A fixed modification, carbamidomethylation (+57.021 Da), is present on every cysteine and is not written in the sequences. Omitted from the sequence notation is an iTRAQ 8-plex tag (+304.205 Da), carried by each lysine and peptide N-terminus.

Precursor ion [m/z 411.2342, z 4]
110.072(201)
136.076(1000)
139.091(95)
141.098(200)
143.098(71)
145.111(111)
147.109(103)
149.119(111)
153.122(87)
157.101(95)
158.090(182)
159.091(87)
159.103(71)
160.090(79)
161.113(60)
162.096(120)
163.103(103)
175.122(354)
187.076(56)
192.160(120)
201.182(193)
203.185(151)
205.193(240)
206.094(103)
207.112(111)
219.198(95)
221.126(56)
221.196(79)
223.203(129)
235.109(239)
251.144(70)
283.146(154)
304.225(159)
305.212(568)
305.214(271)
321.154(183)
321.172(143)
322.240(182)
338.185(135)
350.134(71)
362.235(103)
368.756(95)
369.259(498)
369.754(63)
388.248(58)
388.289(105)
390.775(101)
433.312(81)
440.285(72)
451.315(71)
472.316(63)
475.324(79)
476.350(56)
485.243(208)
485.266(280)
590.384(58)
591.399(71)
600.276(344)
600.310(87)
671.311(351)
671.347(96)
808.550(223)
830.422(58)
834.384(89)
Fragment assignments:
m/z 175.122: y1
m/z 338.185: y2
m/z 485.243: y3
m/z 600.276: y4
m/z 671.311: y5
m/z 834.384: y6
m/z 369.259: b1++
m/z 808.550: b2
m/z 158.090: y1-NH3
m/z 321.154: y2-NH3
m/z 350.134: internal-YAD
m/z 136.076: imm Y
m/z 305.212: cleaved tag
Top hit: KAYADFYR (confident)
Elemental formula: C63[13C]14H116N18[15N]2O19 | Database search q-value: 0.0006 | Order taken from the database: none

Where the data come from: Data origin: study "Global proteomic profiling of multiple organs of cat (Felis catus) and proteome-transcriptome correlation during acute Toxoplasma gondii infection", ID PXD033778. Sample source (organism): Felis catus. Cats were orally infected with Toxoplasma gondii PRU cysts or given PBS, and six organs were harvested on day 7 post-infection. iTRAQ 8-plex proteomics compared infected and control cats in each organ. The sample: time: 7 days post-infection. Enzyme: trypsin. The mass spectrometer was TripleTOF 5600.